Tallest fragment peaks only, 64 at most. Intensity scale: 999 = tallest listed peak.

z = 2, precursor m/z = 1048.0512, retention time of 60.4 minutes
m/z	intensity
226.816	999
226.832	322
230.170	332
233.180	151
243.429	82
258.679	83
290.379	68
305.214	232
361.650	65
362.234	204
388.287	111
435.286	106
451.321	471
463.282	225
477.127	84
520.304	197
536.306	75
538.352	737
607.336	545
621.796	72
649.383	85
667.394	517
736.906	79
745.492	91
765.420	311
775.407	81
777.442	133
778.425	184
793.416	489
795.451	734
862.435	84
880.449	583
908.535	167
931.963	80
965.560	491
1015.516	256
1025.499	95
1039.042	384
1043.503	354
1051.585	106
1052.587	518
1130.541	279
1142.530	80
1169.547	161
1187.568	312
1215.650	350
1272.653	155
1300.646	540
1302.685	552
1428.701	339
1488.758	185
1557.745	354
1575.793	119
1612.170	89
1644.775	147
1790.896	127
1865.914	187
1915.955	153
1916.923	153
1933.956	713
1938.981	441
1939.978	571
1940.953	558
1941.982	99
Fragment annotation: 538.352 y2, 795.451 y4, 880.449 b6, 1302.685 y9, 607.336 b4, 1300.646 b10, 1052.587 y7, 667.394 y3, 965.560 y6, 793.416 b5, 451.321 y1, 1039.042 precursor-H2O 2+, 1043.503 b7, 1557.745 b12, 1215.650 y8, 1428.701 b11, 1187.568 b9, 765.420 a5, 1130.541 b8, 1015.516 a7, 305.214 tag ion, 463.282 b2, 362.234 b1, 520.304 b3, 1488.758 y10, 778.425 y4-NH3, 908.535 y5, 1169.547 b9-H2O, 1272.653 a10, 1644.775 b13, 777.442 y4-H2O, 1575.793 y11, 435.286 a2, 1025.499 b7-H2O, 649.383 y3-H2O, 862.435 b6-H2O, 775.407 b5-H2O
Best hit: [+304.2071]-GTGSWSYSGIQESK[+304.2071] (99%)
Modifications: a TMTpro tag on the N-terminus and a TMTpro tag on K14
Monoisotopic mass: 2094.0879 Da
Share of listed intensity explained: 66%
Bond coverage: 13 of 13
Protein match: Uncharacterized protein (Bd0498, Q6MQH0)
Location: 134-147
Protein's organism: Bdellovibrio bacteriovorus
Stretches of unproven order: none

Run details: This sample is of Bdellovibrio bacteriovorus HD100 origin. Experimental condition: strain: HD100 and K-12 MG1655; material: cell pellet; genotype: wild type; medium: Ca/HEPES buffer. The digesting enzyme was trypsin. Run on Orbitrap Fusion Lumos.